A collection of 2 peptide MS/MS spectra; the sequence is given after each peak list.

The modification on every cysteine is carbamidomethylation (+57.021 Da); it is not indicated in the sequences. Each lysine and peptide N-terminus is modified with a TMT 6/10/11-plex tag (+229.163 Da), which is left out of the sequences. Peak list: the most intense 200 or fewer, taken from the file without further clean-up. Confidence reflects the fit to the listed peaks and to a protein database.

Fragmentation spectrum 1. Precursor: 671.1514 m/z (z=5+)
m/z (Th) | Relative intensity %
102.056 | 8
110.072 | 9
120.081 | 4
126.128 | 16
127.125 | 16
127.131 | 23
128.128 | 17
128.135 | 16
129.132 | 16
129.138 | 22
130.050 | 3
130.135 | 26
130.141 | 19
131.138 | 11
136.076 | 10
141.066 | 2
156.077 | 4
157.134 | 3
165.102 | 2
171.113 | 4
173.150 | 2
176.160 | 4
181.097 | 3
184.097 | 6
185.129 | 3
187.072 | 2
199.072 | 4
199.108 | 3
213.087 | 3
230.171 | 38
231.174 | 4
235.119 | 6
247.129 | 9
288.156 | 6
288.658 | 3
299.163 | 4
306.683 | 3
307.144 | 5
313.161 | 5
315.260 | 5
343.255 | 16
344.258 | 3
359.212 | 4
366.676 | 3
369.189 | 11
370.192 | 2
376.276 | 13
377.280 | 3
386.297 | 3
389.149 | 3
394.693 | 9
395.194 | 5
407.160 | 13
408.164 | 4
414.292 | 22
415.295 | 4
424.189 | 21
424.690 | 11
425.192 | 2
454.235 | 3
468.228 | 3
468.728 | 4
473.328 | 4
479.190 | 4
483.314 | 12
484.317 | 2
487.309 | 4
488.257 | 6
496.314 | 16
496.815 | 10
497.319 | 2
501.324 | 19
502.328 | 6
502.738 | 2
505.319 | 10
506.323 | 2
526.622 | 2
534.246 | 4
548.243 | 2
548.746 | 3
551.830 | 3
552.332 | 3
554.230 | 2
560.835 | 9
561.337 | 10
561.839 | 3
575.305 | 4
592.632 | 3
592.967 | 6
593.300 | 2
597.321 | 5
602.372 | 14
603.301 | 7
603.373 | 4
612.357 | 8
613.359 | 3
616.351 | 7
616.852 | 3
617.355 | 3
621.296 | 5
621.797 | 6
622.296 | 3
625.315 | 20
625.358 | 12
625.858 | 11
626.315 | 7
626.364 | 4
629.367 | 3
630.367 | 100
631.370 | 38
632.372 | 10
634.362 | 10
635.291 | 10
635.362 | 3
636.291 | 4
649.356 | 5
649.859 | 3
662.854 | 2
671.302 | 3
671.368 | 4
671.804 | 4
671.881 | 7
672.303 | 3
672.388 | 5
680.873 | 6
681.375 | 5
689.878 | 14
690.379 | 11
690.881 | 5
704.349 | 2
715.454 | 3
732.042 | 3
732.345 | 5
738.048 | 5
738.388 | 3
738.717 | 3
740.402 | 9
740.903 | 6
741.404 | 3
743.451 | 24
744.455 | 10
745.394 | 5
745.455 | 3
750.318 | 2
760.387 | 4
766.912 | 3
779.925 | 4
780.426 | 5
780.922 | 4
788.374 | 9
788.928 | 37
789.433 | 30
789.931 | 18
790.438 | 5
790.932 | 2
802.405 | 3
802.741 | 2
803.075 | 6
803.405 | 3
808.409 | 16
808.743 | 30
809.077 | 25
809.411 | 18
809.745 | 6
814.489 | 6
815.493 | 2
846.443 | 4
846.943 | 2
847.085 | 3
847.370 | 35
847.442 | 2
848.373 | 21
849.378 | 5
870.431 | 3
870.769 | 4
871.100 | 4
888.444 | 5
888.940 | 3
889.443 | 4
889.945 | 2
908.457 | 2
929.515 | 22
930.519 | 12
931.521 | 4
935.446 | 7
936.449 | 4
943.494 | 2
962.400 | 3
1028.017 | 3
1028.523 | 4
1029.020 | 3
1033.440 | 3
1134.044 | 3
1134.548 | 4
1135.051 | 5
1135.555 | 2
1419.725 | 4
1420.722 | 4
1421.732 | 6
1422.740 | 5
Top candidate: LASELADPDRPHEDPTEEEKEEK [confident]
Monoisotopic mass: 3350.7086 Da | Source protein: Sodium-dependent phosphate transporter 2 (Slc20a2, Q80UP8) | Location: 457-479 | Protein's organism: Mus musculus
Assigned peaks: {"102.056": "immonium E", "110.072": "immonium H", "126.128": "reporter", "127.125": "reporter", "127.131": "reporter", "128.128": "reporter", "128.135": "reporter", "129.132": "reporter", "129.138": "reporter", "130.135": "reporter", "130.141": "reporter", "131.138": "reporter", "157.134": "internal LA-CO", "171.113": "internal PT-CO", "181.097": "internal PT-H2O", "185.129": "internal LA", "187.072": "internal AD", "199.108": "internal PT", "213.087": "internal DP", "230.171": "whole tag", "231.174": "whole tag iso1", "235.119": "internal PH", "315.260": "a1", "343.255": "b1", "344.258": "b1 iso1", "369.189": "internal PDR", "370.192": "internal PDR iso1", "376.276": "y1", "377.280": "y1 iso1", "386.297": "a2", "414.292": "b2", "415.295": "b2 iso1", "473.328": "a3", "479.190": "internal PHED", "483.314": "b3-H2O", "484.317": "b3-H2O iso1", "487.309": "y2-H2O", "496.314": "y4++", "496.815": "y4++ iso1", "497.319": "y4++ iso2", "501.324": "b3", "502.328": "b3 iso1", "505.319": "y2", "506.323": "y2 iso1", "551.830": "y5-H2O++", "552.332": "y5-H2O++ iso1", "560.835": "y5++", "561.337": "y5++ iso1", "561.839": "y5++ iso2", "592.632": "b14+++", "592.967": "b14+++ iso1", "593.300": "b14+++ iso2", "602.372": "a4", "603.301": "internal PDRPH", "603.373": "a4 iso1", "612.357": "b4-H2O", "613.359": "b4-H2O iso1", "616.351": "y3-H2O", "617.355": "y3-H2O iso1", "625.358": "y6++", "625.858": "y6++ iso1", "626.364": "y6++ iso2", "630.367": "b4", "631.370": "b4 iso1", "632.372": "b4 iso2", "634.362": "y3", "635.362": "y3 iso1", "649.356": "b10++", "649.859": "b10++ iso1", "680.873": "y7-H2O++", "681.375": "y7-H2O++ iso1", "689.878": "y7++", "690.379": "y7++ iso1", "690.881": "y7++ iso2", "715.454": "a5", "732.345": "internal PDRPHE", "740.402": "y8++", "740.903": "y8++ iso1", "741.404": "y8++ iso2", "743.451": "b5", "744.455": "b5 iso1", "745.394": "internal EEEK", "745.455": "b5 iso2", "779.925": "y9-H2O++", "780.426": "y9-H2O++ iso1", "780.922": "y9-H2O++ iso2", "788.928": "y9++", "789.433": "y9++ iso1", "789.931": "y9++ iso2", "790.438": "y9++ iso3", "808.409": "y16+++", "808.743": "y16+++ iso1", "809.077": "y16+++ iso2", "809.411": "y16+++ iso3", "814.489": "b6", "815.493": "b6 iso1", "846.443": "y10++", "846.943": "y10++ iso1", "847.442": "y10++ iso2", "870.431": "y18+++", "870.769": "y18+++ iso1", "871.100": "y18+++ iso2", "888.444": "b14++", "888.940": "b14++ iso1", "889.443": "b14++ iso2", "889.945": "b14++ iso3", "929.515": "b7", "930.519": "b7 iso1", "931.521": "b7 iso2", "943.494": "internal PTEEEK", "1028.017": "y13++", "1028.523": "y13++ iso1", "1029.020": "y13++ iso2"}

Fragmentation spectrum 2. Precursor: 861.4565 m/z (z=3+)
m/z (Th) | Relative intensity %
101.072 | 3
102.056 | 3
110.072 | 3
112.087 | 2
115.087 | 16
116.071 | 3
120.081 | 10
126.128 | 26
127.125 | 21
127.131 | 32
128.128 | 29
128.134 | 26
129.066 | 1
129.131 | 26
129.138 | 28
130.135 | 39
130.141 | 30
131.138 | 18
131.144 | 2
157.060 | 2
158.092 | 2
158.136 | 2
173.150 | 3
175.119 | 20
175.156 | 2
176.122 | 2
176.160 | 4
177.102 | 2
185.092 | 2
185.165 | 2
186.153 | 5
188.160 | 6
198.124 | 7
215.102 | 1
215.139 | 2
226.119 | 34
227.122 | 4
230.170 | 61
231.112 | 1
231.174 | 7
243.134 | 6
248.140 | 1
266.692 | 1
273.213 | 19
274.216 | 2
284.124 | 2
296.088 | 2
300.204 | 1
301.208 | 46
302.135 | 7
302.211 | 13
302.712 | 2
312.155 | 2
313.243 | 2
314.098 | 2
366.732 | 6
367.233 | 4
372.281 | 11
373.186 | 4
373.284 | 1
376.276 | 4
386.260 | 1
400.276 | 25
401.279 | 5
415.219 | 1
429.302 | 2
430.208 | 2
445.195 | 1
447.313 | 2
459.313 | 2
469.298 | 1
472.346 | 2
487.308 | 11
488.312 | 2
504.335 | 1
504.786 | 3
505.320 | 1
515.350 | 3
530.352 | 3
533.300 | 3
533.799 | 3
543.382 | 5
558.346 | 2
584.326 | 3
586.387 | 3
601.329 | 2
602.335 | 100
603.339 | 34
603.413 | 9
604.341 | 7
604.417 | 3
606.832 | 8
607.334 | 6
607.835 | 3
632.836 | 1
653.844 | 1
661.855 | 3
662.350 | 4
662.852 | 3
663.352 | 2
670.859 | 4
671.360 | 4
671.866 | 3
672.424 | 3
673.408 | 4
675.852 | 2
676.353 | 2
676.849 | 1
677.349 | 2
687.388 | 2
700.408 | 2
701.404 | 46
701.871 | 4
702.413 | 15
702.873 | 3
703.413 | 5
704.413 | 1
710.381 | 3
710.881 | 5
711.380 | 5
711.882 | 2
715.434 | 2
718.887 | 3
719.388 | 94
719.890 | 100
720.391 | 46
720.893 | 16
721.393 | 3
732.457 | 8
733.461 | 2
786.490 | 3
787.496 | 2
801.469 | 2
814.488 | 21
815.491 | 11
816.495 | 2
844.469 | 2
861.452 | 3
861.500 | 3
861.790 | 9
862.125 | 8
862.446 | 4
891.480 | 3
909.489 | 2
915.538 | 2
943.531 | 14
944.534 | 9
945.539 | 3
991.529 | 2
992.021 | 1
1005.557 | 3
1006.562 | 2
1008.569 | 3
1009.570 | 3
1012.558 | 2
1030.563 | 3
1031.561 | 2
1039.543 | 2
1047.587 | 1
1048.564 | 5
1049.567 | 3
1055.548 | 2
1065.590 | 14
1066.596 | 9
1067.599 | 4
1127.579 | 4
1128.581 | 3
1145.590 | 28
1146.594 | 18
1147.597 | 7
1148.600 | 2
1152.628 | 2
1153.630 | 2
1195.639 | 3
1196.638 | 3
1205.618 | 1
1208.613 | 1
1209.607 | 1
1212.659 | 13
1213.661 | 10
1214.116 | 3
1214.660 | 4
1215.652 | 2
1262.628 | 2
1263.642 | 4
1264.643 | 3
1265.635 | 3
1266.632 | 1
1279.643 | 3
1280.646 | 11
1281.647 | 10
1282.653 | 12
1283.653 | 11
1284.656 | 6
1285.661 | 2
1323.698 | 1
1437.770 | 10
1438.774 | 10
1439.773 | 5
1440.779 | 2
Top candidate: AVSDVLESDPQFGFEEAKR [confident]
Monoisotopic mass: 2581.3430 Da | Source protein: 4'-phosphopantetheine phosphatase (Pank4, Q80YV4) | Location: 573-591 | Protein's organism: Mus musculus
Assigned peaks: {"101.072": "immonium Q", "102.056": "immonium E", "112.087": "immonium R-NH3", "120.081": "immonium F", "126.128": "reporter", "127.125": "reporter", "127.131": "reporter", "128.128": "reporter", "128.134": "reporter", "129.131": "reporter", "129.138": "reporter", "130.135": "reporter", "130.141": "reporter", "131.138": "reporter", "131.144": "reporter", "158.092": "y1-NH3", "175.119": "y1", "176.122": "y1 iso1", "198.124": "internal PQ-CO", "215.102": "internal DV", "215.139": "internal LE-CO", "226.119": "internal PQ", "227.122": "internal PQ iso1", "230.170": "whole tag", "231.174": "whole tag iso1", "243.134": "internal LE", "266.692": "y2++", "273.213": "a1", "274.216": "a1 iso1", "284.124": "internal VSD-H2O", "301.208": "b1", "302.135": "internal VSD", "302.211": "b1 iso1", "366.732": "y4++", "367.233": "y4++ iso1", "372.281": "a2", "373.186": "internal PQF", "373.284": "a2 iso1", "400.276": "b2", "401.279": "b2 iso1", "415.219": "internal SDVL", "429.302": "internal AK", "430.208": "internal PQFG", "445.195": "internal LESD", "459.313": "a3", "469.298": "b3-H2O", "487.308": "b3", "488.312": "b3 iso1", "504.786": "y6++", "515.350": "y2-NH3", "533.300": "y7++", "533.799": "y7++ iso1", "558.346": "internal EAK", "584.326": "b4-H2O", "586.387": "y3-NH3", "602.335": "b4", "603.339": "b4 iso1", "603.413": "y3", "604.341": "b4 iso2", "604.417": "y3 iso1", "606.832": "y8++", "607.334": "y8++ iso1", "607.835": "y8++ iso2", "661.855": "y9-H2O++", "662.350": "y9-NH3++", "662.852": "y9-NH3++ iso1", "663.352": "y9-NH3++ iso2", "670.859": "y9++", "671.360": "y9++ iso1", "671.866": "y9++ iso2", "673.408": "a5", "687.388": "internal EEAK", "701.404": "b5", "702.413": "b5 iso1", "703.413": "b5 iso2", "704.413": "b5 iso3", "710.381": "y10-H2O++", "710.881": "y10-NH3++", "711.380": "y10-NH3++ iso1", "711.882": "y10-NH3++ iso2", "715.434": "y4-NH3", "719.388": "y10++", "719.890": "y10++ iso1", "720.391": "y10++ iso2", "720.893": "y10++ iso3", "732.457": "y4", "733.461": "y4 iso1", "786.490": "a6", "787.496": "a6 iso1", "814.488": "b6", "815.491": "b6 iso1", "816.495": "b6 iso2", "844.469": "y5-NH3", "861.452": "precursor+++", "915.538": "a7", "943.531": "b7", "944.534": "b7 iso1", "945.539": "b7 iso2", "1008.569": "y6", "1009.570": "y6 iso1", "1012.558": "b8-H2O", "1030.563": "b8", "1031.561": "b8 iso1", "1047.587": "y7-H2O", "1048.564": "y7-NH3", "1049.567": "y7-NH3 iso1", "1065.590": "y7", "1066.596": "y7 iso1", "1067.599": "y7 iso2", "1127.579": "b9-H2O", "1128.581": "b9-H2O iso1", "1145.590": "b9", "1146.594": "b9 iso1", "1147.597": "b9 iso2", "1148.600": "b9 iso3", "1195.639": "y8-NH3", "1196.638": "y8-NH3 iso1", "1212.659": "y8", "1213.661": "y8 iso1", "1214.660": "y8 iso2", "1323.698": "y9-NH3", "1437.770": "y10", "1438.774": "y10 iso1", "1439.773": "y10 iso2", "1440.779": "y10 iso3"}

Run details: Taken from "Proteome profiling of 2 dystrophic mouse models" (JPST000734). The sample was sourced from Mus musculus. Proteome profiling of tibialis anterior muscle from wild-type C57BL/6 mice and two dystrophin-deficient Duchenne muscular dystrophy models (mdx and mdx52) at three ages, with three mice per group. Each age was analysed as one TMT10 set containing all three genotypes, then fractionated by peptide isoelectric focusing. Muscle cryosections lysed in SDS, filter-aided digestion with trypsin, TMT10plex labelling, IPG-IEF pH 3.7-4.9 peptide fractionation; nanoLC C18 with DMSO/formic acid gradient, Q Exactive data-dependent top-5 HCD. Sample details: strain: C57BL/6 background; material: tibialis anterior muscle; health: mixed: healthy and Duchenne muscular dystrophy models; time: 80 weeks of age; multiplexed genotypes: wild type, mdx, mdx52 (3 mice each); fraction: IEF fraction 28. Cleavage enzyme: trypsin. Instrument = Q Exactive; fragmentation = HCD.